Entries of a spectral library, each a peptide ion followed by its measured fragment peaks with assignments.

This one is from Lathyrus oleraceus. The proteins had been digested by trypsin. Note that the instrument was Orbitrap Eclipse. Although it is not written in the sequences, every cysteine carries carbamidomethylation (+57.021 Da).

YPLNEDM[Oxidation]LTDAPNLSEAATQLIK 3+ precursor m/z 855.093
120.080 5
129.101 6 y1-H2O
130.086 7 y1-NH3
136.075 9 imm(Y)
147.112 12 y1
167.081 6
175.086 6
184.108 10 internal PN-CO
212.103 52 internal PN
217.081 9 internal TD
230.114 4 internal TQ
233.129 6 a2
260.196 14 y2
261.124 5 b2
277.117 5
277.153 5
280.165 5
288.115 5
325.187 19 internal PLN
343.196 8 internal TQL
346.176 6
360.154 5
364.190 6
373.280 8 y3
374.207 5 b3
377.184 7
394.208 6
395.191 4
414.235 5 internal ATQL
440.182 11
454.227 6 internal PLNE
460.186 5
478.194 5
501.338 8 y4
506.235 4
524.240 10
538.243 12
543.274 5
547.247 13
569.254 5 internal PLNED
570.249 5
577.268 5
595.755 9
602.387 17 y5
612.296 8 internal PNLSEA
631.271 5
633.853 6 y12-H2O^2+
634.350 6 y12-NH3^2+
640.278 6
642.860 20 y12^2+
666.304 4
673.425 26 y6
678.366 5
683.335 9
701.348 10
705.851 5
706.346 19
724.334 9
732.319 10 b6
744.461 40 y7
770.368 6
802.371 19
829.373 6
834.473 5
862.338 7
873.505 39 y8
879.355 38 b7
900.490 6
912.419 7
942.520 5 y9-H2O
960.535 100 y9
964.443 6 a8
992.437 19 b8
1024.529 6
1045.459 7
1046.549 22
1050.453 10
1062.545 6
1073.620 21 y10
1075.479 5 b9-H2O
1093.487 6 b9
1116.486 4
1133.581 34
1144.507 8 b10-CH4SO
1149.575 19
1187.659 20 y11
1190.516 8
1197.612 5
1208.516 34 b10
1215.568 7
1232.646 10
1248.656 6
1249.675 5
1261.547 8 b11-H2O
1262.526 12 b11-NH3
1267.689 12 y12-NH3
1279.549 43 b11
1284.713 33 y12
1355.739 5 y13
1490.640 7 b13
How sure: 90%
Lower-ranked matches: PYLNEDM[Oxidation]LTDAPNLSEAATQLIK	5%